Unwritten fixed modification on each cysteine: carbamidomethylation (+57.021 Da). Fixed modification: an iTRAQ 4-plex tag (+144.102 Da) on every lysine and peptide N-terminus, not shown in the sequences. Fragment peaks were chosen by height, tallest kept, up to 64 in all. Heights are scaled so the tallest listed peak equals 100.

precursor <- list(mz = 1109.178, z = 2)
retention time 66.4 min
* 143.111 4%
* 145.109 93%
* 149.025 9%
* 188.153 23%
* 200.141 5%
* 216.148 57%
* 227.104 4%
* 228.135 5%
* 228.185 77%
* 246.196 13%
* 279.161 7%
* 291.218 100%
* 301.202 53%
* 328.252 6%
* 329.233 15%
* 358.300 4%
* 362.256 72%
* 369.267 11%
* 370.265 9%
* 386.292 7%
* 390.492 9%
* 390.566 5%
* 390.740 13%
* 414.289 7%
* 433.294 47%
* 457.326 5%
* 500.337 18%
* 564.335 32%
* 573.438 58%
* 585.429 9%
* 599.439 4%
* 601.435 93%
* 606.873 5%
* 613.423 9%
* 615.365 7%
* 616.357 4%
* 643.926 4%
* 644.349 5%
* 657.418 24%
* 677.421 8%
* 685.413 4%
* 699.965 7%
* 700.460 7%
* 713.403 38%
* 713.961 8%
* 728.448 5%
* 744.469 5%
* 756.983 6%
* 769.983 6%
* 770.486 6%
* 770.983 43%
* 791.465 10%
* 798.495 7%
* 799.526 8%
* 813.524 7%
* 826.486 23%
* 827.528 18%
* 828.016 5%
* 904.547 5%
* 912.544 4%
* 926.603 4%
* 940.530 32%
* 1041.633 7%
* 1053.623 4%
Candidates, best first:
  ALKPEVDKLNIMAAK: high
Formula: C89[13C]12H177N23[15N]4O25S | Share of listed intensity explained: 71% | Bonds covered: 13 of 14 | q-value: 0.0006 | Organism: Homo sapiens | Observed mass: 2216.341 Da
Labelled peaks: 145.109 = cleaved tag | 188.153 = a1 | 200.141 = internal LN-28 | 216.148 = b1 | 227.104 = internal PE | 228.135 = internal LN | 291.218 = y1 | 329.233 = b2 | 358.300 = internal LK-28 | 362.256 = y2 | 370.265 = internal KP | 386.292 = internal LK | 433.294 = y3 | 500.337 = internal KLN | 564.335 = y4 | 573.438 = a3 | 601.435 = b3 | 613.423 = internal KLNI | 615.365 = internal DKLN | 616.357 = internal EVDK | 657.418 = b8^2 | 677.421 = y5 | 713.403 = internal PEVDK | 713.961 = b9^2 | 770.983 = b10^2 | 791.465 = y6 | 799.526 = a5 | 826.486 = internal PEVDKL | 827.528 = b5 | 904.547 = y7 | 926.603 = b6 | 1041.633 = b7

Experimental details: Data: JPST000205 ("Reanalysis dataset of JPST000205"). Species: Homo sapiens. Quantitative proteomics comparing a metastatic clone of the colorectal cancer cell line HCT116 with its non-metastatic parent clone. Samples were iTRAQ 4-plex labelled (metastatic: 116/117. Recorded for this sample: strain: HCT116; material: cells; health: colorectal cancer; itraq mix: metastatic clone (116, 117) vs non-metastatic parent clone (114, 115). Enzyme: trypsin. Data were collected on LTQ Orbitrap Velos.